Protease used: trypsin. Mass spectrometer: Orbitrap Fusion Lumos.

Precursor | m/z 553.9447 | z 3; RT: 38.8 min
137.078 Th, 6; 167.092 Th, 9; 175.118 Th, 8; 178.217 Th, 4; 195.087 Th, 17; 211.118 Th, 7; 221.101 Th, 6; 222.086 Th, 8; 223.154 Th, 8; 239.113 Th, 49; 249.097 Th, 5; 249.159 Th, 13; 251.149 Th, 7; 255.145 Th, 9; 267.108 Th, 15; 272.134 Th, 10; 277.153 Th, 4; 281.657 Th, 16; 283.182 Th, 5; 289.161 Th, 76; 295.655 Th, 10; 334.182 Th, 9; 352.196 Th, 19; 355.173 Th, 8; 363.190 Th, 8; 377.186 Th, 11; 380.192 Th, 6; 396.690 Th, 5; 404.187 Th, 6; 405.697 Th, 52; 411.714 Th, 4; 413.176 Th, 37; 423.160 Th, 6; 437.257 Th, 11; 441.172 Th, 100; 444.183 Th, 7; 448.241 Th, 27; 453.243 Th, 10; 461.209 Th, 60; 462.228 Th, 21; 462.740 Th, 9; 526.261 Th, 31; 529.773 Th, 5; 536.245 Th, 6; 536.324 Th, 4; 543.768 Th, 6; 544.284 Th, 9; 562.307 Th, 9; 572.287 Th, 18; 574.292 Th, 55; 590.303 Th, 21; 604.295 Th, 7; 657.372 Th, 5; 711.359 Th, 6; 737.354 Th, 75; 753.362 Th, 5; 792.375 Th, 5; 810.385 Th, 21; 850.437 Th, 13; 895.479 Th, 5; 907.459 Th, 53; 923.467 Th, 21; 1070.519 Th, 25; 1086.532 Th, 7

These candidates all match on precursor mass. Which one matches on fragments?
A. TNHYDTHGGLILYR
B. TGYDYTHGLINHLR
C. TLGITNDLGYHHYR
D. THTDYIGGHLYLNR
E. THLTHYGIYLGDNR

E, which is THLTHYGIYLGDNR. b and y ion matches: 1 for A, 1 for B, 1 for C, 4 for D and 23 for E.

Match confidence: 0.99
Fragment assignments:
- 175.12: y(1)
- 289.16: y(2)
- 404.19: y(3)
- 461.21: y(4)
- 574.29: y(5)
- 737.35: y(6)
- 850.44: y(7)
- 907.46: y(8)
- 1070.52: y(9)
- 604.30: y(10)²⁺
- 711.36: y(12)²⁺
- 239.11: b(2)
- 352.20: b(3)
- 453.24: b(4)
- 590.30: b(5)
- 295.66: b(5)²⁺
- 753.36: b(6)
- 377.19: b(6)²⁺
- 810.39: b(7)
- 405.70: b(7)²⁺
- 923.47: b(8)
- 1086.53: b(9)
- 543.77: b(9)²⁺
- 272.13: y(2)-NH3
- 444.18: y(4)-NH3
- 221.10: b(2)-H2O
- 334.18: b(3)-H2O
- 572.29: b(5)-H2O
- 792.38: b(7)-H2O
- 396.69: b(7)-H2O²⁺
- 211.12: a(2)
- 562.31: a(5)
- 895.48: a(8)
- 223.15: internal-HL-CO
- 249.16: internal-IY-CO
- 251.15: internal-HL
- 277.15: internal-IY